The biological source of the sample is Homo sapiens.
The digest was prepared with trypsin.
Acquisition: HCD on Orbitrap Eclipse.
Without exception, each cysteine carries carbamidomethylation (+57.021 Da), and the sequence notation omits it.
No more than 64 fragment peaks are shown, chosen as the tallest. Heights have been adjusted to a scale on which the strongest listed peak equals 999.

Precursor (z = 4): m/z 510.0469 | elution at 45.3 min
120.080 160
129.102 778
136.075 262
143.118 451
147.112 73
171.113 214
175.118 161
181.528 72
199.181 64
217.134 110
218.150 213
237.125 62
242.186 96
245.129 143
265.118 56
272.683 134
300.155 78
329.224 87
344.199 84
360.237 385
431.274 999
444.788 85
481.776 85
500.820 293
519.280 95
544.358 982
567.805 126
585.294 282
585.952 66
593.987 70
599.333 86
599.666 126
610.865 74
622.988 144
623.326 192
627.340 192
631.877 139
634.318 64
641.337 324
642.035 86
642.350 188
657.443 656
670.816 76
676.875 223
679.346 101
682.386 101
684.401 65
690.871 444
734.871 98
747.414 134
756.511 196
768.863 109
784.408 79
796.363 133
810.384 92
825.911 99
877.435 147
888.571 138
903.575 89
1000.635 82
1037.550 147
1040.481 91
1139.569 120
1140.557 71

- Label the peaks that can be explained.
  175.118 y1; 360.237 y3; 431.274 y4; 544.358 y5; 272.683 y5++; 657.443 y6; 329.224 y6++; 756.511 y7; 903.575 y8; 1000.635 y9; 500.820 y9++; 610.865 y11++; 684.401 y12++; 599.333 y16+++; 642.035 y17+++; 481.776 y17++++; 242.186 b2; 1037.550 b9; 519.280 b9++; 567.805 b10++; 641.337 b11++; 690.871 b12++; 747.414 b13++; 217.134 int. PF-CO; 245.129 int. PF; 344.199 int. PFV; 120.080 immonium F; 136.075 immonium Y; 599.666 y16+++ 13C

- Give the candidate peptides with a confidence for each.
    LKDANKFGYPFVIIAGKR | almost certain, 99%